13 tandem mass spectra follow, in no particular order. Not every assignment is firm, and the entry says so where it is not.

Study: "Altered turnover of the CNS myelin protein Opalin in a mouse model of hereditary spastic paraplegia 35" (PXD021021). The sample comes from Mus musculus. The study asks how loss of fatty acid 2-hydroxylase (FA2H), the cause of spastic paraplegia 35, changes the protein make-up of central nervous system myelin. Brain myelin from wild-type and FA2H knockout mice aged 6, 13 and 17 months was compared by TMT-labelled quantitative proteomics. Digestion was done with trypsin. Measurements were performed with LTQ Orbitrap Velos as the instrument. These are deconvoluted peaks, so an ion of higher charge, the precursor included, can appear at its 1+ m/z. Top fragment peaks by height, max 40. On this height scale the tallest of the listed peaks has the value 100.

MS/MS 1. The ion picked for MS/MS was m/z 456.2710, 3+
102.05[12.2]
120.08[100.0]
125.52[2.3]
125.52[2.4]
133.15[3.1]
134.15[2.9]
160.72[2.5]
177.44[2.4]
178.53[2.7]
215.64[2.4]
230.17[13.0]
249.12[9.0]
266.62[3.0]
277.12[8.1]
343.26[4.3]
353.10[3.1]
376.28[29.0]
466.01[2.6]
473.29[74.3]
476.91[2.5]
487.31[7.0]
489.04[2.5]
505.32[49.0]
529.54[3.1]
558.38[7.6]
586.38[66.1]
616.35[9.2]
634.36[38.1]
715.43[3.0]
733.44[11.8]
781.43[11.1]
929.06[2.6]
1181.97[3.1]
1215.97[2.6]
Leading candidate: K[TMT6plex]DLFEEK[TMT6plex]
Estimated confidence: possible
Alternatives: K[TMT6plex]DIFEEK[TMT6plex] (unlikely); [TMT6plex]-KDLFEEK[TMT6plex] (unlikely)
Matched peaks, taking the likeliest candidate: 376.28 y1, 505.32 y2, 634.36 y3, 781.43 y4, 473.29 b2, 586.38 b3, 733.44 b4, 487.31 y2-H2O, 616.35 y3-H2O, 558.38 a3, 249.12 int. FE-CO, 277.12 int. FE, 102.05 immonium E, 120.08 immonium F, 230.17 tag ion

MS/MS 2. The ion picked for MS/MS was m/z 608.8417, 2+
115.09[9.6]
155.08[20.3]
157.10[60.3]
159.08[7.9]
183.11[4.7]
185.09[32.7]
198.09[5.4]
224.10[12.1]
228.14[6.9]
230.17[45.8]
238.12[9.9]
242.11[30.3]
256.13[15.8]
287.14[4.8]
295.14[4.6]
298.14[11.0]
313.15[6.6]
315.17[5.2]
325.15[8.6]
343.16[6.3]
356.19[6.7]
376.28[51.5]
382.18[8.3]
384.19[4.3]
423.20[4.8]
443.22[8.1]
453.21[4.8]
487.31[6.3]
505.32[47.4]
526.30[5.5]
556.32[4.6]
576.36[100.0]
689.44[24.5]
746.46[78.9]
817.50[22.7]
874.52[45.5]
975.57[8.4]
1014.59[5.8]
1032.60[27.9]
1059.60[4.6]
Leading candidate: SPGTGAGLAEK[TMT6plex]
Estimated confidence: confident
Cleavages seen: 9 of 10
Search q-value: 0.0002
Taxon: Mus musculus
Order not shown by the fragments: S1-P2
Matched peaks: 376.28 y1, 505.32 y2, 576.36 y3, 689.44 y4, 746.46 y5, 817.50 y6, 874.52 y7, 975.57 y8, 1032.60 y9, 185.09 b2, 242.11 b3, 343.16 b4, 487.31 y2-H2O, 1014.59 y9-H2O, 556.32 y10-H2O++, 224.10 b3-H2O, 325.15 b4-H2O, 382.18 b5-H2O, 453.21 b6-H2O, 157.10 a2, 315.17 a4, 155.08 int. PG, 159.08 int. GT, 238.12 int. PGT-H2O, 256.13 int. PGT, 287.14 int. GTGA, 313.15 int. PGTG, 230.17 tag ion

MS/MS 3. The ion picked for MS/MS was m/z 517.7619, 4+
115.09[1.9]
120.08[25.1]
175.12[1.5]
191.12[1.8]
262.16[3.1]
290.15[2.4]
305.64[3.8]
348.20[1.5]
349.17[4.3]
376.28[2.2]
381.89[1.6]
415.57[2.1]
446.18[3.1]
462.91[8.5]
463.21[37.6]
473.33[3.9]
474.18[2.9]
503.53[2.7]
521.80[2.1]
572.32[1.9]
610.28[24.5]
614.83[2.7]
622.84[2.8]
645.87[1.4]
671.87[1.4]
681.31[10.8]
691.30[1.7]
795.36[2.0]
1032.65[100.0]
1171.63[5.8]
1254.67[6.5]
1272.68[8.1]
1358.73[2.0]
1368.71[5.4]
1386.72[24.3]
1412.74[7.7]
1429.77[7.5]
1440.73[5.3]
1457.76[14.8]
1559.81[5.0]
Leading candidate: [TMT6plex]-RRELEEETNAFNC[Propionamide]R with an M+1 precursor
Estimated confidence: confident
Cleavages seen: 8 of 13
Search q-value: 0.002
Taxon: Mus musculus
Order not shown by the fragments: R1-E6
Matched peaks: 175.12 y1, 349.17 y2, 463.21 y3, 610.28 y4, 305.64 y4++, 681.31 y5, 795.36 y6, 521.80 b6++, 348.20 b6+++, 1171.63 b7, 1272.68 b8, 1386.72 b9, 462.91 b9+++, 1457.76 b10, 446.18 y3-NH3, 1254.67 b8-H2O, 1368.71 b9-H2O, 1440.73 b10-NH3, 1358.73 a9, 1429.77 a10, 120.08 immonium F

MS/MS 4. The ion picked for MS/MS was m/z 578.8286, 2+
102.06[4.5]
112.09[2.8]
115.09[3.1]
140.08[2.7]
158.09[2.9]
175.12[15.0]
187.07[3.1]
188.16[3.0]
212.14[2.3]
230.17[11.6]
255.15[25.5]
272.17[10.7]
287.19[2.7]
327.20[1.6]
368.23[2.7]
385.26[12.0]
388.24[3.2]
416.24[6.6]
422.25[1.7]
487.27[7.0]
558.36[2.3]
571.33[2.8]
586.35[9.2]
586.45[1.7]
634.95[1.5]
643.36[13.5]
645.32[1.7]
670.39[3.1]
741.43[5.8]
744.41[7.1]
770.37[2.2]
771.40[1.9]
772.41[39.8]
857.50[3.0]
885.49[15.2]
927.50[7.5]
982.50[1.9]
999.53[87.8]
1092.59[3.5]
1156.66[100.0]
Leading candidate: [TMT6plex]-GEAVGELPR
Estimated confidence: confident
Cleavages seen: 8 of 8
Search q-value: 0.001
Taxon: Mus musculus
Termini: one end was not made by the enzyme
Order not shown by the fragments: none
Matched peaks: 175.12 y1, 272.17 y2, 385.26 y3, 571.33 y5, 670.39 y6, 741.43 y7, 287.19 b1, 416.24 b2, 487.27 b3, 586.35 b4, 643.36 b5, 772.41 b6, 885.49 b7, 158.09 y1-NH3, 255.15 y2-NH3, 368.23 y3-NH3, 388.24 a2, 744.41 a6, 857.50 a7, 1156.66 precursor, 187.07 int. GE, 102.06 immonium E, 112.09 immonium R-NH3, 230.17 tag ion

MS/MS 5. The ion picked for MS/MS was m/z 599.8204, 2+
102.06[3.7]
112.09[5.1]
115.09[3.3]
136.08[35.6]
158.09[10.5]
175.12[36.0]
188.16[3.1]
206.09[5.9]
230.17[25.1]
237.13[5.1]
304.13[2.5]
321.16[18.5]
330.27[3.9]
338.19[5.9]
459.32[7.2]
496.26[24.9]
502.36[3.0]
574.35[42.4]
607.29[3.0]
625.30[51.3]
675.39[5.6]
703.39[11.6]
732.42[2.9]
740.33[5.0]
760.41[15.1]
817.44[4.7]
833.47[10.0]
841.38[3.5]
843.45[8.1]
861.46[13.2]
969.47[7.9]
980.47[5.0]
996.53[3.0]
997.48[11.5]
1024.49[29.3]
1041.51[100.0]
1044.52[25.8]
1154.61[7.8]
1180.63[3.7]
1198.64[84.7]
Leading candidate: K[TMT6plex]TDEGTYR
Estimated confidence: possible
Alternatives: [TMT6plex]-KTDEGTYR (unlikely)
The fragments leave the site open.
Taxon: Mus musculus
Matched peaks, taking the likeliest candidate: 175.12 y1, 338.19 y2, 496.26 y4, 625.30 y5, 740.33 y6, 841.38 y7, 459.32 b2, 574.35 b3, 703.39 b4, 760.41 b5, 861.46 b6, 158.09 y1-NH3, 321.16 y2-NH3, 607.29 y5-H2O, 843.45 b6-H2O, 330.27 a1, 675.39 a4, 732.42 a5, 833.47 a6, 1198.64 precursor, 102.06 immonium E, 112.09 immonium R-NH3, 136.08 immonium Y, 230.17 tag ion

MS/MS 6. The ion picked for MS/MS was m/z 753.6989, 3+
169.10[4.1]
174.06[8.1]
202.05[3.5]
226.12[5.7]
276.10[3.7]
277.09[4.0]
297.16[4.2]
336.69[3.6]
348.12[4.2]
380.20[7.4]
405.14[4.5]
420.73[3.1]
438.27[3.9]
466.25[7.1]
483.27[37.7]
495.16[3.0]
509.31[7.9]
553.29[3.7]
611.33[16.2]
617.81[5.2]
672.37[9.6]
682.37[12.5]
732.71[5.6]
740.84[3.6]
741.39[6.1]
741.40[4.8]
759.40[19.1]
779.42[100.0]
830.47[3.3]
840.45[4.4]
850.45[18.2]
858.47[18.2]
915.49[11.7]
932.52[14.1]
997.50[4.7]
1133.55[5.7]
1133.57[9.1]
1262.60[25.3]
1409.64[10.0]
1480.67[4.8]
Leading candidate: [TMT6plex]-HAAYSVGW[Dioxidation]EM[Oxidation]APAGAPGPGR
Estimated confidence: probable
Cleavages seen: 13 of 19
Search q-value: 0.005
Taxon: Mus musculus
Order not shown by the fragments: H1-A2, G14-A15, P16-R20
Matched peaks: 483.27 y5, 611.33 y7, 682.37 y8, 779.42 y9, 850.45 y10, 438.27 b2, 509.31 b3, 672.37 b4, 336.69 b4++, 759.40 b5, 380.20 b5++, 858.47 b6, 915.49 b7, 1133.55 b8, 1262.60 b9, 1409.64 b10, 1480.67 b11, 740.84 b11++, 466.25 y5-NH3, 741.39 b5-H2O, 840.45 b6-H2O, 420.73 b6-H2O++, 830.47 a6, 169.10 int. AP, 226.12 int. PAG, 276.10 int. GW[Dioxidation], 277.09 int. EM[Oxidation], 348.12 int. EM[Oxidation]A, 405.14 int. GW[Dioxidation]E, 495.16 int. W[Dioxidation]EM[Oxidation]

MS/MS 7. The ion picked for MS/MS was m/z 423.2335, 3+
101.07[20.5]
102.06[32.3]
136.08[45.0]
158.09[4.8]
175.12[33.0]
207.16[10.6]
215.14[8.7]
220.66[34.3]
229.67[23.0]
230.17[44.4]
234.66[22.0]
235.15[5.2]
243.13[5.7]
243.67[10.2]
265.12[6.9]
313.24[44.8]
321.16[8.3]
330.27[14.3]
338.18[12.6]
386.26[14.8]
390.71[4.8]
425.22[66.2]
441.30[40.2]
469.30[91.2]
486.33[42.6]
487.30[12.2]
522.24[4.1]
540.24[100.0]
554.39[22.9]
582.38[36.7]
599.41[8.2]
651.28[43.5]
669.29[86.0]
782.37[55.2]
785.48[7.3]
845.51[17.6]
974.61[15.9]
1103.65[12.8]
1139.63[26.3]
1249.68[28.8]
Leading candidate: QK[TMT6plex]LEDSYR
Estimated confidence: confident
Cleavages seen: 7 of 7
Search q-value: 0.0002
Taxon: Mus musculus
Order not shown by the fragments: none
Matched peaks: 175.12 y1, 338.18 y2, 425.22 y3, 540.24 y4, 669.29 y5, 782.37 y6, 1139.63 y7, 486.33 b2, 243.67 b2++, 599.41 b3, 158.09 y1-NH3, 321.16 y2-NH3, 522.24 y4-H2O, 651.28 y5-H2O, 469.30 b2-NH3, 234.66 b2-H2O++, 235.15 b2-NH3++, 582.38 b3-NH3, 101.07 a1, 215.14 int. LE-CO, 243.13 int. LE, 102.06 immonium E, 136.08 immonium Y, 230.17 tag ion

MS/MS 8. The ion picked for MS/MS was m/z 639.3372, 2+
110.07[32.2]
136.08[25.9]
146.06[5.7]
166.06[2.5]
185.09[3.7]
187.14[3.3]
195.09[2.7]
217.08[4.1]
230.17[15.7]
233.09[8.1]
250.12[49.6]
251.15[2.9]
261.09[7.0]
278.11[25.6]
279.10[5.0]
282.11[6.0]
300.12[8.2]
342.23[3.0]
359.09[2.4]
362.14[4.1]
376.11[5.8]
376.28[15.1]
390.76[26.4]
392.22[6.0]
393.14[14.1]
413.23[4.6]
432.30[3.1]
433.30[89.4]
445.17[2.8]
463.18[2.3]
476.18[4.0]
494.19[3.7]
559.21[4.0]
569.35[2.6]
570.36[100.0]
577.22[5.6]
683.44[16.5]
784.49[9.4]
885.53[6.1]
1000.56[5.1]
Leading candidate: NYDTTIHGK[TMT6plex]
Estimated confidence: confident
Cleavages seen: 7 of 8
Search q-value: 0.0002
Taxon: Mus musculus
Order not shown by the fragments: N1-Y2
Matched peaks: 376.28 y1, 433.30 y2, 570.36 y3, 683.44 y4, 342.23 y4++, 784.49 y5, 885.53 y6, 1000.56 y7, 278.11 b2, 393.14 b3, 494.19 b4, 261.09 b2-NH3, 376.11 b3-NH3, 476.18 b4-H2O, 577.22 b5-H2O, 250.12 a2, 195.09 int. HG, 217.08 int. DT, 251.15 int. IH, 279.10 int. YD, 110.07 immonium H, 136.08 immonium Y, 230.17 tag ion

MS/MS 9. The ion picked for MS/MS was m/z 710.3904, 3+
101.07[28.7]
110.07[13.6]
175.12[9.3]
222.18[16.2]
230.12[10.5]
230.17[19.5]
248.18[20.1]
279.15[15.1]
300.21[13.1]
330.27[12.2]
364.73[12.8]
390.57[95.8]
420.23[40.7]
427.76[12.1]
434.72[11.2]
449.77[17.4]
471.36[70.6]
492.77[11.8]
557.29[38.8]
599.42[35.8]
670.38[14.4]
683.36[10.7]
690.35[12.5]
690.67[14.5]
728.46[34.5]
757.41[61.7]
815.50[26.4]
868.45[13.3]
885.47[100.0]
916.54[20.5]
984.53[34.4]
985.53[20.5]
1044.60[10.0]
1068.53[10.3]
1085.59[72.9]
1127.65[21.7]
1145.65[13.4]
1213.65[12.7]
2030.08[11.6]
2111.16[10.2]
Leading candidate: K[TMT6plex]LQESTQTVQSLHGSTR
Estimated confidence: confident
Cleavages seen: 13 of 16
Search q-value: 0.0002
Taxon: Mus musculus
Order not shown by the fragments: K1-L2, G14-T16
Matched peaks: 175.12 y1, 420.23 y4, 557.29 y5, 279.15 y5++, 670.38 y6, 757.41 y7, 885.47 y8, 984.53 y9, 492.77 y9++, 1085.59 y10, 1213.65 y11, 471.36 b2, 599.42 b3, 300.21 b3++, 728.46 b4, 364.73 b4++, 815.50 b5, 916.54 b6, 1044.60 b7, 1145.65 b8, 868.45 y8-NH3, 434.72 y8-NH3++, 449.77 b6-H2O++, 1127.65 b8-H2O, 330.27 a1, 230.12 int. TQ, 101.07 immonium Q, 110.07 immonium H, 230.17 tag ion

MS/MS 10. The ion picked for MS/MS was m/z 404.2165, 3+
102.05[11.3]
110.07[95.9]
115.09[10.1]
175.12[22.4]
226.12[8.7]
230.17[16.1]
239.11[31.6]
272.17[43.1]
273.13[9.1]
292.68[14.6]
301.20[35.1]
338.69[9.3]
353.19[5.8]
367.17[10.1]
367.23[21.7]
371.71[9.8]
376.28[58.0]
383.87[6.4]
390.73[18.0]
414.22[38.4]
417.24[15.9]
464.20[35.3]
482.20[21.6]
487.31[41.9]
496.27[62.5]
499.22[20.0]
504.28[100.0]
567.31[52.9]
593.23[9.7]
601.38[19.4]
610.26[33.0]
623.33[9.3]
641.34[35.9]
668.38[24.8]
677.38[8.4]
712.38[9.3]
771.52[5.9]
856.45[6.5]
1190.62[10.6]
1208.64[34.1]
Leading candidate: THQDQPQK[TMT6plex]
Estimated confidence: confident
Cleavages seen: 5 of 7
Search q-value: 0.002
Taxon: Mus musculus
Order not shown by the fragments: T1-H2, P6-Q7
Matched peaks: 376.28 y1, 601.38 y3, 301.20 y3++, 239.11 b2, 367.17 b3, 482.20 b4, 610.26 b5, 487.31 y2-NH3, 292.68 y3-NH3++, 593.23 b5-NH3, 110.07 immonium H, 230.17 tag ion

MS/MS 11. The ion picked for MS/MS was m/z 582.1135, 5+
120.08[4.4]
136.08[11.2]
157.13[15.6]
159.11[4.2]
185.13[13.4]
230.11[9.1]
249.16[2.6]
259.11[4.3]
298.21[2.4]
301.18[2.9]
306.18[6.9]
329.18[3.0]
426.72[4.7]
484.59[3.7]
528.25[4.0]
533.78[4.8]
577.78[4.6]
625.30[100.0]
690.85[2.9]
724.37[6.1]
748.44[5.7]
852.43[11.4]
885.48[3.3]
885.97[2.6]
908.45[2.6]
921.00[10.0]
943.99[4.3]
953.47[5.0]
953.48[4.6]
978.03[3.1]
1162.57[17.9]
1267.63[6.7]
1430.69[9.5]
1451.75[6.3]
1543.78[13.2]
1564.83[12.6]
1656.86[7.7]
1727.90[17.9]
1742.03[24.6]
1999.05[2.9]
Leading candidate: ALIPHC[Propionamide]SEGK[TMT6plex]DLYILTGAVPSEHR
Estimated confidence: probable
Cleavages seen: 11 of 23
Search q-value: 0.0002
Taxon: Mus musculus
Order not shown by the fragments: A1-L2, P4-D11, G17-A18, S21-R24
Matched peaks: 528.25 y4, 625.30 y5, 724.37 y6, 852.43 y8, 426.72 y8++, 953.48 y9, 533.78 y10++, 185.13 b2, 298.21 b3, 1451.75 b11, 484.59 b11+++, 1564.83 b12, 1727.90 b13, 921.00 b14++, 157.13 a2, 230.11 int. TGA, 329.18 int. TGAV, 136.08 immonium Y

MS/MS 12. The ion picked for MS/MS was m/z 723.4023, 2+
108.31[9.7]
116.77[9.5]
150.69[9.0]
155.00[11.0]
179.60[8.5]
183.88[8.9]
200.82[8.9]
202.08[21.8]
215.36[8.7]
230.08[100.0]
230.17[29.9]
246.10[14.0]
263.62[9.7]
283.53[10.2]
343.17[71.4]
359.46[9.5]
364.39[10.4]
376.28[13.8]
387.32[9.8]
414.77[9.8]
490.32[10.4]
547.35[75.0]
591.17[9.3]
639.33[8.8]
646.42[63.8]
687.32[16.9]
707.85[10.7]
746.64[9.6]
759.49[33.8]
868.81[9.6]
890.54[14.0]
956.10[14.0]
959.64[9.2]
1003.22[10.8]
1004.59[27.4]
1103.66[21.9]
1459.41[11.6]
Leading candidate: NDIVNMLVGNK[TMT6plex]
Estimated confidence: confident
Cleavages seen: 9 of 10
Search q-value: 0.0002
Taxon: Mus musculus
Order not shown by the fragments: N1-D2
Matched peaks: 376.28 y1, 490.32 y2, 547.35 y3, 646.42 y4, 759.49 y5, 890.54 y6, 1004.59 y7, 1103.66 y8, 230.08 b2, 343.17 b3, 687.32 b6, 202.08 a2, 230.17 tag ion

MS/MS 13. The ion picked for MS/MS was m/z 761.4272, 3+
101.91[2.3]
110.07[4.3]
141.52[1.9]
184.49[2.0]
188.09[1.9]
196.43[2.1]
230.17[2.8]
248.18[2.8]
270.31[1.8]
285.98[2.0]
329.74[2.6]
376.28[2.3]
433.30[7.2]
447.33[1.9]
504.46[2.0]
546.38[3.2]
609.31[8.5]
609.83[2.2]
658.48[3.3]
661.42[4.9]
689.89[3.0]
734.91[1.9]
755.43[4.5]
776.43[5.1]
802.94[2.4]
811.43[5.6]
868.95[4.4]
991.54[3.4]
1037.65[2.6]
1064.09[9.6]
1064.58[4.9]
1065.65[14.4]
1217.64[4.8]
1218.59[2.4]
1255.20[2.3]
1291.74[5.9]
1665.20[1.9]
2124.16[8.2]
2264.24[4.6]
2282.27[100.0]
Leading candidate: [TMT6plex]-AK[TMT6plex]PYFPESQN[Deamidated]DIGK[TMT6plex]
Estimated confidence: confident
Cleavages seen: 9 of 13
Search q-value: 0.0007
Taxon: Mus musculus
Order not shown by the fragments: A1-K2, P3-F5, P6-E7
Matched peaks: 376.28 y1, 433.30 y2, 546.38 y3, 661.42 y4, 776.43 y5, 991.54 y7, 1217.64 y9, 609.31 y9++, 658.48 b2, 329.74 b2++, 1065.65 b5, 1291.74 b7, 689.89 b8++, 811.43 b10++, 868.95 b11++, 802.94 b10-NH3++, 755.43 precursor-H2O+++, 2282.27 precursor, 230.17 tag ion